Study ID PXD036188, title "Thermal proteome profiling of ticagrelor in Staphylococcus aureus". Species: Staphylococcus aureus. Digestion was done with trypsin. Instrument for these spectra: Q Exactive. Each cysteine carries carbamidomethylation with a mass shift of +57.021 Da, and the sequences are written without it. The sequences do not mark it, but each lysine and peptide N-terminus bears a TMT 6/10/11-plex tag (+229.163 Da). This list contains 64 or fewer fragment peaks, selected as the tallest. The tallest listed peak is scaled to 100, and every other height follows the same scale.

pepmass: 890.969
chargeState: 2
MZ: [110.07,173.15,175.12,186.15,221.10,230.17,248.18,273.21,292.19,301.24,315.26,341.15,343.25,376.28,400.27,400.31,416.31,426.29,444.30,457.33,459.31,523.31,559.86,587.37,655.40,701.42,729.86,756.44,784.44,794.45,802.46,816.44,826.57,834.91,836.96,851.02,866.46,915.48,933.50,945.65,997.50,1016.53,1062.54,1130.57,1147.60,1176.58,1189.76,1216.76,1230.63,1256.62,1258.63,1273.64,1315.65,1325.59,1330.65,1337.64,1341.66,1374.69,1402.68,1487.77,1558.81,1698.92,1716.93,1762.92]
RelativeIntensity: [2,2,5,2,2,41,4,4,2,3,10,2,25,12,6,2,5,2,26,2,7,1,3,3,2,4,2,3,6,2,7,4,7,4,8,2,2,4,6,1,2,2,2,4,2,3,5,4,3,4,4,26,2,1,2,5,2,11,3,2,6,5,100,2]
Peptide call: LTPNEMTNQM[Oxidation]K - 0.99
Mods: oxidation on M10
Molecular formula: C69[13C]8H131N17[15N]2O24S2
Calculated mass: 1779.9265 Da
Share of listed intensity explained: 53%
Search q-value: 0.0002
Observed mass: 1779.923 Da
Residues whose order the peaks leave open: P3-N4
Peak labels:
whole tag	230.17
a1	315.26
int PNE	341.15
b1	343.25
y1	376.28
a2	416.31
b2-H2O	426.29
b2	444.30
y2-CH4SO	459.31
y2	523.31
y3-CH4SO	587.37
b4	655.40
y4-CH4SO	701.42
a5	756.44
b5	784.44
y5-CH4SO	802.46
y5	866.46
b6	915.48
y6-CH4SO	933.50
y6	997.50
b7	1016.53
y7-CH4SO	1062.54
b8	1130.57
y8-CH4SO	1176.58
a9	1230.63
b9	1258.63
y9-CH4SO	1273.64
y9	1337.64
b10-CH4SO	1341.66
y10-CH4SO	1374.69